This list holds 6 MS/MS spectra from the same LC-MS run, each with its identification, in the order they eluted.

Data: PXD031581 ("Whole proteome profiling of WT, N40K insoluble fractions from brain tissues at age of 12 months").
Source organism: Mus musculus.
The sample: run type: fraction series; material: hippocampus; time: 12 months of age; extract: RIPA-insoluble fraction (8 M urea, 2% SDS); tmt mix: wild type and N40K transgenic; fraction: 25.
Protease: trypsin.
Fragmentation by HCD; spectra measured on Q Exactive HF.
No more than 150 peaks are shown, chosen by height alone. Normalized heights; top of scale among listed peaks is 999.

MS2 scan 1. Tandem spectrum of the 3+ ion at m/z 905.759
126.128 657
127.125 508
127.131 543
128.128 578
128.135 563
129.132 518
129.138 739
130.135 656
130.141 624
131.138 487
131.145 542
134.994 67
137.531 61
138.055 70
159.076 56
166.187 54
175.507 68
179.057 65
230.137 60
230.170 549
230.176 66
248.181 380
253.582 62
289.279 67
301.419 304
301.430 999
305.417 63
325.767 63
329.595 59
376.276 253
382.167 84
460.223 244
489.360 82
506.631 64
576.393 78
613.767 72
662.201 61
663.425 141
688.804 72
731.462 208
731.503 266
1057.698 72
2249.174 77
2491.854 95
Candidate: [TMT6plex]-DDNGSRDPSSDWEM[Oxidation]SQSSIK[TMT6plex] [0.90]
Monoisotopic mass: 2714.2495 Da
Source protein: Cell division cycle protein 16 homolog (Cdc16, Q8R349)
Taxon: Mus musculus
Fragment matches: 376.28 (y(1)), 489.36 (y(2)), 576.39 (y(3)), 663.43 (y(4)), 460.22 (b(2)), 230.17 (intact tag), 126.13 (tag reporter), 127.13 (tag reporter), 127.13 (tag reporter), 128.13 (tag reporter), 128.14 (tag reporter), 129.13 (tag reporter), 129.14 (tag reporter), 130.14 (tag reporter), 130.14 (tag reporter), 131.14 (tag reporter), 131.15 (tag reporter)

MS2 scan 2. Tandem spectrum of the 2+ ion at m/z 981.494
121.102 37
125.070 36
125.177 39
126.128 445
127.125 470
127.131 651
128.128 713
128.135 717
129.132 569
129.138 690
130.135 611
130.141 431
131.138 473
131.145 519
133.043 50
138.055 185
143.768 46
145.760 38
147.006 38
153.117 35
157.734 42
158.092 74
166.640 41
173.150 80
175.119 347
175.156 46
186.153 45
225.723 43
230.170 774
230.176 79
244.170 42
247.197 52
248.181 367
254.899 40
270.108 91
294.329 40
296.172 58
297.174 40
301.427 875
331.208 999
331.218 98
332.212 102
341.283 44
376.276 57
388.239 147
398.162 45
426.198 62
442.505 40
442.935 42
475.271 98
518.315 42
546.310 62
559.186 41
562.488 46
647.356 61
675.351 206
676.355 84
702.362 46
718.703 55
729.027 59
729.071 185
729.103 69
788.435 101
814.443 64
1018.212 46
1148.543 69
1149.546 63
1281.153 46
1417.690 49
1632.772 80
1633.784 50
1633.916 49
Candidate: [TMT6plex]-TGSAELC[Carbamidomethyl]AEITGPDGVR [0.99]
Monoisotopic mass: 1960.9727 Da
Source protein: Tripartite motif-containing protein 3 (Trim3, Q9R1R2)
Taxon: Mus musculus
Fragment matches: 175.12 (y(1)), 331.21 (y(3)), 814.44 (y(8)), 331.22 (b(1)), 388.24 (b(2)), 475.27 (b(3)), 546.31 (b(4)), 675.35 (b(5)), 788.44 (b(6)), 1148.54 (b(9)), 158.09 (y(1)-NH3), 518.32 (a(4)), 647.36 (a(5)), 270.11 (internal GPD), 133.04 (Imm-C(cam)), 230.17 (intact tag), 126.13 (tag reporter), 127.13 (tag reporter), 127.13 (tag reporter), 128.13 (tag reporter), 128.14 (tag reporter), 129.13 (tag reporter), 129.14 (tag reporter), 130.14 (tag reporter), 130.14 (tag reporter), 131.14 (tag reporter), 131.15 (tag reporter), 332.21 (y(3) isotope), 676.36 (b(5) isotope), 1149.55 (b(9) isotope)

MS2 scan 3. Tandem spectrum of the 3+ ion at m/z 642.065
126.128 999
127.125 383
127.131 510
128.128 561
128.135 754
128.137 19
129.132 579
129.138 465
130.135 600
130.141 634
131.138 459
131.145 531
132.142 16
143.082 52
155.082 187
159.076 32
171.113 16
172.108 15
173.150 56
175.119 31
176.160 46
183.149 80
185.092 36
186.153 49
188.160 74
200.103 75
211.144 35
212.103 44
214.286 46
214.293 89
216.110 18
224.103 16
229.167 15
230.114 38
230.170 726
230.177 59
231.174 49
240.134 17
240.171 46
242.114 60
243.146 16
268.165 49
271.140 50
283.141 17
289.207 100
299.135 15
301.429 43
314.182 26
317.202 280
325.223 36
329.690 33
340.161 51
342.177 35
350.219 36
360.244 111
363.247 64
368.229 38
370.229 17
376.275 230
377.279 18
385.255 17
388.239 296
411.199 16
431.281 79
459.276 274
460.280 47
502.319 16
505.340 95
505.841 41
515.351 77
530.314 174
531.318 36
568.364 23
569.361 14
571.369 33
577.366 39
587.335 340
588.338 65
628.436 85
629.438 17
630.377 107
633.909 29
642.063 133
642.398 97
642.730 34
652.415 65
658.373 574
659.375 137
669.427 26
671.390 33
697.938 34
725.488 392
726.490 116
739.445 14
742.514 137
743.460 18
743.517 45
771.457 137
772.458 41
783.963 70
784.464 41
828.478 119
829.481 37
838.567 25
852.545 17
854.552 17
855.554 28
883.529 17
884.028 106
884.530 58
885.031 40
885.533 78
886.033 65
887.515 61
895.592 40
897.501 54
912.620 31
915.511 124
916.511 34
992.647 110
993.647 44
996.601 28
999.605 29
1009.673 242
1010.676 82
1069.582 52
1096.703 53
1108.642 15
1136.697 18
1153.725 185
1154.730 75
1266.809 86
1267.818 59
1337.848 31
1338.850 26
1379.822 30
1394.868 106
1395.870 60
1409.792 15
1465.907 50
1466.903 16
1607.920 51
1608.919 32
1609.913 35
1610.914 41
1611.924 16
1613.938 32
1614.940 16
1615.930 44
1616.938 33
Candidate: [TMT6plex]-SAAAGALGSPGLPLRK[TMT6plex] [0.99]
Monoisotopic mass: 1923.1671 Da
Source protein: Liprin-alpha-3 (Ppfia3, P60469)
Taxon: Mus musculus
Fragment matches: 376.28 (y(1)), 742.51 (y(4)), 912.62 (y(6)), 1009.67 (y(7)), 505.34 (y(7)²⁺), 1096.70 (y(8)), 1153.73 (y(9)), 577.37 (y(9)²⁺), 1266.81 (y(10)), 633.91 (y(10)²⁺), 1337.85 (y(11)), 669.43 (y(11)²⁺), 1394.87 (y(12)), 697.94 (y(12)²⁺), 1465.91 (y(13)), 317.20 (b(1)), 388.24 (b(2)), 459.28 (b(3)), 530.31 (b(4)), 587.34 (b(5)), 658.37 (b(6)), 771.46 (b(7)), 828.48 (b(8)), 915.51 (b(9)), 1069.58 (b(11)), 515.35 (y(2)-NH3), 628.44 (y(3)-NH3), 725.49 (y(4)-NH3), 363.25 (y(4)-NH3²⁺), 838.57 (y(5)-NH3), 895.59 (y(6)-NH3), 992.65 (y(7)-NH3), 1136.70 (y(9)-NH3), 568.36 (y(9)-H2O²⁺), 370.23 (b(2)-H2O), 897.50 (b(9)-H2O), 289.21 (a(1)), 360.24 (a(2)), 431.28 (a(3)), 502.32 (a(4)), 630.38 (a(6)), 743.46 (a(7)), 887.52 (a(9)), 642.06 (prec³⁺), 143.08 (internal AA), 155.08 (internal PG), 171.11 (internal LG), 183.15 (internal LP-CO), 185.09 (internal SP), 200.10 (internal AAG), 211.14 (internal LP), 224.10 (internal GSP-H2O), 242.11 (internal GSP), 268.17 (internal PGL), 271.14 (internal AAAG), 299.14 (internal GSPG), 230.17 (intact tag), 126.13 (tag reporter), 127.13 (tag reporter), 127.13 (tag reporter), 128.13 (tag reporter), 128.14 (tag reporter), 128.14 (tag reporter), 129.13 (tag reporter), 129.14 (tag reporter), 130.14 (tag reporter), 130.14 (tag reporter), 131.14 (tag reporter), 131.15 (tag reporter), 132.14 (tag reporter isotope), 231.17 (intact tag isotope), 377.28 (y(1) isotope), 460.28 (b(3) isotope), 505.84 (y(7)²⁺ isotope), 531.32 (b(4) isotope), 588.34 (b(5) isotope), 629.44 (y(3)-NH3 isotope), 642.40 (prec³⁺ isotope), 642.73 (prec³⁺ 2nd isotope), 659.38 (b(6) isotope), 726.49 (y(4)-NH3 isotope), 743.52 (y(4) isotope), 772.46 (b(7) isotope), 829.48 (b(8) isotope), 916.51 (b(9) isotope), 993.65 (y(7)-NH3 isotope), 1010.68 (y(7) isotope), 1154.73 (y(9) isotope), 1267.82 (y(10) isotope), 1338.85 (y(11) isotope), 1395.87 (y(12) isotope), 1466.90 (y(13) isotope)

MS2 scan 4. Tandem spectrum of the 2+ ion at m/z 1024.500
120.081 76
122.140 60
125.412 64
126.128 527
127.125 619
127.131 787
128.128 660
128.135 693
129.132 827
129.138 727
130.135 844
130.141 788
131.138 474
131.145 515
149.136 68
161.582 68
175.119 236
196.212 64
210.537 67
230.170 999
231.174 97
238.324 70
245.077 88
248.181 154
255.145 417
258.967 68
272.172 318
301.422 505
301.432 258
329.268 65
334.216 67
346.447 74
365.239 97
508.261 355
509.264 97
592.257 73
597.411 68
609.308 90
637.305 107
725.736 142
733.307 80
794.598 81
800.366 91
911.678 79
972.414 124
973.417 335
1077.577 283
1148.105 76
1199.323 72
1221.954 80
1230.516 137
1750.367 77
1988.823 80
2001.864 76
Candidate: [TMT6plex]-YDEYGDEQVTFTVPR [0.90]
Monoisotopic mass: 2046.9737 Da
Source protein: DnaJ homolog subfamily C member 18 (Dnajc18, Q9CZJ9)
Taxon: Mus musculus
Fragment matches: 175.12 (y(1)), 272.17 (y(2)), 508.26 (b(2)), 637.31 (b(3)), 800.37 (b(4)), 972.41 (b(6)), 255.15 (y(2)-NH3), 365.24 (a(1)), 609.31 (a(3)), 120.08 (Imm-F), 230.17 (intact tag), 126.13 (tag reporter), 127.13 (tag reporter), 127.13 (tag reporter), 128.13 (tag reporter), 128.14 (tag reporter), 129.13 (tag reporter), 129.14 (tag reporter), 130.14 (tag reporter), 130.14 (tag reporter), 131.14 (tag reporter), 131.15 (tag reporter), 231.17 (intact tag isotope), 509.26 (b(2) isotope)

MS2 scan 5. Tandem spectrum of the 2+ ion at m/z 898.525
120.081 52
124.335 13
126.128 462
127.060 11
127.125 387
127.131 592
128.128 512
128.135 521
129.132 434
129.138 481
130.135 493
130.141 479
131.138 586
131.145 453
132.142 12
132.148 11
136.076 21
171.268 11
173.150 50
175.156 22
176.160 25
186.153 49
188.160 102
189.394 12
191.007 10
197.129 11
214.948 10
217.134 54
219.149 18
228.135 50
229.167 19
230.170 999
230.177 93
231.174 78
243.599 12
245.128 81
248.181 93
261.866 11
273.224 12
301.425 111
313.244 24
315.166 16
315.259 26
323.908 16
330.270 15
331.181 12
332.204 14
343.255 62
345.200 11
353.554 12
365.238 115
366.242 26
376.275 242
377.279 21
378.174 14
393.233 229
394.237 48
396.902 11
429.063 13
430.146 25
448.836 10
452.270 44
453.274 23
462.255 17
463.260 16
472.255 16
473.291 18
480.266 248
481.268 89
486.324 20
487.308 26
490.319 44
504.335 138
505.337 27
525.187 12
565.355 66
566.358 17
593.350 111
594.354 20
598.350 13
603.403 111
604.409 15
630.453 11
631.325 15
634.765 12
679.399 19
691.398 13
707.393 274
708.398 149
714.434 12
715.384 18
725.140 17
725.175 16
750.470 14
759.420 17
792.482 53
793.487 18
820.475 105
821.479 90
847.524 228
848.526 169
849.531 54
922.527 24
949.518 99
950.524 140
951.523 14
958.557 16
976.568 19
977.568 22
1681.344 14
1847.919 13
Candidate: [TMT6plex]-YSINLEPFVQK[TMT6plex] [0.99]
Monoisotopic mass: 1795.0286 Da
Source protein: Lactosylceramide alpha-2,3-sialyltransferase (St3gal5, O88829)
Taxon: Mus musculus
Fragment matches: 376.28 (y(1)), 504.34 (y(2)), 603.40 (y(3)), 750.47 (y(4)), 847.52 (y(5)), 976.57 (y(6)), 393.23 (b(1)), 480.27 (b(2)), 593.35 (b(3)), 707.39 (b(4)), 820.48 (b(5)), 949.52 (b(6)), 486.32 (y(2)-H2O), 487.31 (y(2)-NH3), 958.56 (y(6)-H2O), 462.26 (b(2)-H2O), 365.24 (a(1)), 452.27 (a(2)), 565.36 (a(3)), 679.40 (a(4)), 792.48 (a(5)), 217.13 (internal PF-CO), 228.14 (internal IN), 245.13 (internal PF), 315.17 (internal SIN), 472.26 (internal PFVQ), 120.08 (Imm-F), 136.08 (Imm-Y), 230.17 (intact tag), 126.13 (tag reporter), 127.13 (tag reporter), 127.13 (tag reporter), 128.13 (tag reporter), 128.14 (tag reporter), 129.13 (tag reporter), 129.14 (tag reporter), 130.14 (tag reporter), 130.14 (tag reporter), 131.14 (tag reporter), 131.15 (tag reporter), 132.14 (tag reporter isotope), 132.15 (tag reporter isotope), 231.17 (intact tag isotope), 366.24 (a(1) isotope), 377.28 (y(1) isotope), 394.24 (b(1) isotope), 453.27 (a(2) isotope), 481.27 (b(2) isotope), 505.34 (y(2) isotope), 566.36 (a(3) isotope), 594.35 (b(3) isotope), 604.41 (y(3) isotope), 708.40 (b(4) isotope), 793.49 (a(5) isotope), 821.48 (b(5) isotope), 848.53 (y(5) isotope), 849.53 (y(5) 2nd isotope), 977.57 (y(6) isotope)

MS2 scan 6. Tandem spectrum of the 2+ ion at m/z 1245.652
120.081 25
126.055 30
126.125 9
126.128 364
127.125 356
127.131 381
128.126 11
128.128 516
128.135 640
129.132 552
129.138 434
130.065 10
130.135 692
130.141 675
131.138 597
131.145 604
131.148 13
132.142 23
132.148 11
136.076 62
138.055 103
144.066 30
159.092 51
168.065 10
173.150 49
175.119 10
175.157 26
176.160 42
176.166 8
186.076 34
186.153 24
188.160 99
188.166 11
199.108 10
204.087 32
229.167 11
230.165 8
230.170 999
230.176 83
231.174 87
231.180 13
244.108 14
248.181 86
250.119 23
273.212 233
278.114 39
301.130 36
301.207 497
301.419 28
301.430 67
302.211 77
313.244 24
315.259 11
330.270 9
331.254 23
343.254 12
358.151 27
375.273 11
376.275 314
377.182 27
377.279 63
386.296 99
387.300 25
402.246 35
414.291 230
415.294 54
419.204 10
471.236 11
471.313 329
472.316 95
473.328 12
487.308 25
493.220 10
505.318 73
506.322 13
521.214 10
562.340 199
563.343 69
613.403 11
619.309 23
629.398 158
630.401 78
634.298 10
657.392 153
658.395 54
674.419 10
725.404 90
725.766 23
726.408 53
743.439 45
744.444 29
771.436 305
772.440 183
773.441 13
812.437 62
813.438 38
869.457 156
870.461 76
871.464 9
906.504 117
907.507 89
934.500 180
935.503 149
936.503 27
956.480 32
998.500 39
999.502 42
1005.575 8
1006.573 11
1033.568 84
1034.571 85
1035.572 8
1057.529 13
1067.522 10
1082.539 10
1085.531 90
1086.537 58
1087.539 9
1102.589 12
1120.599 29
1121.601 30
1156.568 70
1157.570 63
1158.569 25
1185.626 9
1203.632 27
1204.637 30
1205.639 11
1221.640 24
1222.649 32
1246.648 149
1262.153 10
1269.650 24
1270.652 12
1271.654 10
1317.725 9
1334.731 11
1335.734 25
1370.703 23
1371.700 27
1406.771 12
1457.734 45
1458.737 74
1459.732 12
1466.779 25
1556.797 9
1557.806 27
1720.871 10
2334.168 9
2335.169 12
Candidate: [TMT6plex]-ALGWNYVSTLASEGSYGEK[TMT6plex] [0.99]
Monoisotopic mass: 2489.2844 Da
Source protein: Metabotropic glutamate receptor 7 (Grm7, Q68ED2)
Taxon: Mus musculus
Fragment matches: 376.28 (y(1)), 505.32 (y(2)), 562.34 (y(3)), 725.40 (y(4)), 812.44 (y(5)), 869.46 (y(6)), 998.50 (y(7)), 1085.53 (y(8)), 1156.57 (y(9)), 1269.65 (y(10)), 1370.70 (y(11)), 1457.73 (y(12)), 1556.80 (y(13)), 301.21 (b(1)), 414.29 (b(2)), 471.31 (b(3)), 657.39 (b(4)), 771.44 (b(5)), 934.50 (b(6)), 1033.57 (b(7)), 1120.60 (b(8)), 1221.64 (b(9)), 1334.73 (b(10)), 487.31 (y(2)-H2O), 1067.52 (y(8)-H2O), 1102.59 (b(8)-H2O), 1203.63 (b(9)-H2O), 273.21 (a(1)), 386.30 (a(2)), 629.40 (a(4)), 743.44 (a(5)), 906.50 (a(6)), 1005.58 (a(7)), 244.11 (internal GW), 250.12 (internal NY-CO), 278.11 (internal NY), 301.13 (internal WN), 358.15 (internal GWN), 377.18 (internal NYV), 471.24 (internal LGWN), 521.21 (internal GWNY), 136.08 (Imm-Y), 159.09 (Imm-W), 230.17 (intact tag), 126.13 (tag reporter), 126.13 (tag reporter), 127.13 (tag reporter), 127.13 (tag reporter), 128.13 (tag reporter), 128.13 (tag reporter), 128.14 (tag reporter), 129.13 (tag reporter), 129.14 (tag reporter), 130.14 (tag reporter), 130.14 (tag reporter), 131.14 (tag reporter), 131.15 (tag reporter), 131.15 (tag reporter), 132.14 (tag reporter isotope), 132.15 (tag reporter isotope), 231.17 (intact tag isotope), 302.21 (b(1) isotope), 377.28 (y(1) isotope), 387.30 (a(2) isotope), 415.29 (b(2) isotope), 472.32 (b(3) isotope), 506.32 (y(2) isotope), 563.34 (y(3) isotope), 630.40 (a(4) isotope), 658.40 (b(4) isotope), 726.41 (y(4) isotope), 744.44 (a(5) isotope), 772.44 (b(5) isotope), 773.44 (b(5) 2nd isotope), 813.44 (y(5) isotope), 870.46 (y(6) isotope), 871.46 (y(6) 2nd isotope), 907.51 (a(6) isotope), 935.50 (b(6) isotope), 936.50 (b(6) 2nd isotope), 999.50 (y(7) isotope), 1034.57 (b(7) isotope), 1035.57 (b(7) 2nd isotope), 1086.54 (y(8) isotope), 1087.54 (y(8) 2nd isotope), 1121.60 (b(8) isotope), 1157.57 (y(9) isotope), 1158.57 (y(9) 2nd isotope), 1204.64 (b(9)-H2O isotope), 1205.64 (b(9)-H2O 2nd isotope), 1222.65 (b(9) isotope), 1270.65 (y(10) isotope), 1271.65 (y(10) 2nd isotope), 1371.70 (y(11) isotope), 1458.74 (y(12) isotope), 1459.73 (y(12) 2nd isotope)